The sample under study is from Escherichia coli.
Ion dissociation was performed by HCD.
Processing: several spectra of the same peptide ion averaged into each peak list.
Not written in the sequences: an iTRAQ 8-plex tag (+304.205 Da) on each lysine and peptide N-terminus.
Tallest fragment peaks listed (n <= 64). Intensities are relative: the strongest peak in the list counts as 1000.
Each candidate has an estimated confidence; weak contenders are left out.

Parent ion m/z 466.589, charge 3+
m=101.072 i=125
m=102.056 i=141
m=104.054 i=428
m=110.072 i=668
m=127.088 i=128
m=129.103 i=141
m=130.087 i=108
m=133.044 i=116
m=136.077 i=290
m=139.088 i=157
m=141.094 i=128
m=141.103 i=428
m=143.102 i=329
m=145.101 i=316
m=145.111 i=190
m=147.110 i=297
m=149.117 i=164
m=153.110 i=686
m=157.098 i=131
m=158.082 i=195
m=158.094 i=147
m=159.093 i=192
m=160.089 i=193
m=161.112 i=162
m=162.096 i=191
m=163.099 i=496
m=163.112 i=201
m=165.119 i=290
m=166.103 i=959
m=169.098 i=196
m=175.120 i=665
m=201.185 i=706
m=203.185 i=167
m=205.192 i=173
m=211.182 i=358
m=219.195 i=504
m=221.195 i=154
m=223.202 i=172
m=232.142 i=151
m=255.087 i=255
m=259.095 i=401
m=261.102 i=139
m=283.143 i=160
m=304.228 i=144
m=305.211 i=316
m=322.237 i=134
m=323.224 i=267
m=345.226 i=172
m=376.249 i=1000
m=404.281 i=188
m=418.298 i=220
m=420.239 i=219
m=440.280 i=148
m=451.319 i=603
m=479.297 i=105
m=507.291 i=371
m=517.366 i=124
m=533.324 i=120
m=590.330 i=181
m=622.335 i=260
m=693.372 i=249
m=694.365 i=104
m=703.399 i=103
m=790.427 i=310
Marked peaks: 376.249 [b(1)+]; 175.120 [y(1)+]; 104.054 [imm. M]; 507.291 [b(2)+]; 305.211 [whole tag]; 790.427 [y(7)+]; 136.077 [imm. Y]; 622.335 [y(5)+]; 693.372 [y(6)+]; 590.330 [b(3)-H2O+]; 345.226 [y(3)+]; 283.143 [internal PAN]; 232.142 [y(2)+]; 158.094 [y(1)-NH3+]; 479.297 [a(2)+]; 694.365 [y(6)+ isotope]
Call: AMTPANYIGR
Probability correct: 99%
Monoisotopic mass: 1396.7440 Da; Share of listed intensity explained: 28%; Bond coverage: 8 of 9; Organism: Escherichia coli; Residues whose order the peaks leave open: N6-Y7